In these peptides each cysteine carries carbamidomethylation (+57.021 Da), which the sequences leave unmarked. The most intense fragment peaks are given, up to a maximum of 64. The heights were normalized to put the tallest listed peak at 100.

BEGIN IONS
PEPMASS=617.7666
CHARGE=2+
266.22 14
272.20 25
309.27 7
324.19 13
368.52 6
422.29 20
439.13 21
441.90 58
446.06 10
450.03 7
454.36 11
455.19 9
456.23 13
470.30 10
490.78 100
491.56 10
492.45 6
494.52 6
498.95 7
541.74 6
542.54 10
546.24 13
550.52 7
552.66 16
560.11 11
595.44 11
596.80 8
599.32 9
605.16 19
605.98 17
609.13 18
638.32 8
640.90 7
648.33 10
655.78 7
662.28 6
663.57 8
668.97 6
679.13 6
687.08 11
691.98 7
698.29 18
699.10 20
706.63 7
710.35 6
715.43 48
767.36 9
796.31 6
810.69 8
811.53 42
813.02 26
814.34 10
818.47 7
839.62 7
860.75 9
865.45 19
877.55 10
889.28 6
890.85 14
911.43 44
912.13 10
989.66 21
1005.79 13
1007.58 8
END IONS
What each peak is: y2 +PR (272.20) | y3 +S[Phospho] (439.13) | y5 +YL (715.43) | y6 +V (814.34) | y7 +P (911.43) | y7(2+) (456.23) | b3 +VGS[Phospho] (324.19) | y4-98 (454.36) | y5-98(2+) (309.27) | y8-98(2+) (490.78) | b8-98 (865.45) | b5-98 or y3-17 (422.29) | y5-17 or b7-98 (698.29) | precursor-18(2+) (609.13)
ID: VGS[Phospho]PVYLS[Phospho]PR 98%
Mods: phosphorylation on S3 and phosphorylation on S8
Chemical formula: C49H81N13O20P2
Precursor mass error: -0.8 ppm
Matched intensity: 39%
Neutral mass: 1233.519 Da

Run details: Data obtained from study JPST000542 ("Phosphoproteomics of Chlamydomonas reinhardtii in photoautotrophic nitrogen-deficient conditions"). Conditions of this sample: organism: Chlamydomonas reinhardtii; material: cells; genotype: tar1-1 mutant; medium: photoautotrophic, nitrogen-deficient, air with 5% CO2. Protein digestion was performed with trypsin. MS/MS acquired on LTQ Orbitrap. Fragments were measured at unit resolution, so match them within 0.5 m/z.